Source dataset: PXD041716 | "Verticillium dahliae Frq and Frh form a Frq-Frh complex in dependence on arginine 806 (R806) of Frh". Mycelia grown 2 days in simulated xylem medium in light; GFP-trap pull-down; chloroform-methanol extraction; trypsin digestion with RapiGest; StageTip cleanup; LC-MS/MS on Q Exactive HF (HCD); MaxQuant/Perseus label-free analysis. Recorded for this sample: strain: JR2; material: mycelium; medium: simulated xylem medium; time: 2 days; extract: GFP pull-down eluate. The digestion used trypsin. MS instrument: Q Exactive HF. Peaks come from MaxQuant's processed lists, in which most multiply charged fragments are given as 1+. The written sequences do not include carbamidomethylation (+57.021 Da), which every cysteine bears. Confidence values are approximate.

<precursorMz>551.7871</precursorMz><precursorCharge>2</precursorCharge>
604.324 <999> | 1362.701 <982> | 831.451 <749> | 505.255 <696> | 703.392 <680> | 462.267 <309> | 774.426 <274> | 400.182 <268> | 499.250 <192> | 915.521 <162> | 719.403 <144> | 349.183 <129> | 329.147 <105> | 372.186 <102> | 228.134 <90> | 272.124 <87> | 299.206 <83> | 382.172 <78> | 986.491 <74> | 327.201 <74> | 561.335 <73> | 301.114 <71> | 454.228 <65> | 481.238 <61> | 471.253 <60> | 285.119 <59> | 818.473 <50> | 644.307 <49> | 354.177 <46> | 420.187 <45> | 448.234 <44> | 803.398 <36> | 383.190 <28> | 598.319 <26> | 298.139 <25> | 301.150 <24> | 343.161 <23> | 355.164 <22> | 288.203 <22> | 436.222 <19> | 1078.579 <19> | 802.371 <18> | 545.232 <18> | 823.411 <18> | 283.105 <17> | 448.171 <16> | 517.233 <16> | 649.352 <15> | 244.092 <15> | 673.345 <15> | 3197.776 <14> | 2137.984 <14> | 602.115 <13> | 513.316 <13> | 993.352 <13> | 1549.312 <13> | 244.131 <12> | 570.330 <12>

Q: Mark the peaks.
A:
288.203 → y2 +IR
448.234 → y3 +C
505.255 → y4 +G
604.324 → y5 +V
703.392 → y6 +V
774.426 → y7 +A
831.451 → y8 +G
272.124 → b3 +GDV
329.147 → b4 +G
400.182 → b5 +A
499.250 → b6 +V
598.319 → b7 +V
382.172 → b5-H2O
481.238 → b6-H2O
244.131 → a3
301.150 → a4
372.186 → a5
471.253 → a6
228.134 → internal-VGA
327.201 → internal-VGAV
343.161 → internal-DVGA

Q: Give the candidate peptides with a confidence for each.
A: GDVGAVVGCIR (confidence 99%)

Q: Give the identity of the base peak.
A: The identity of the m/z 604.324 peak is y5: the last 5 residues (VGCIR), charge 1+.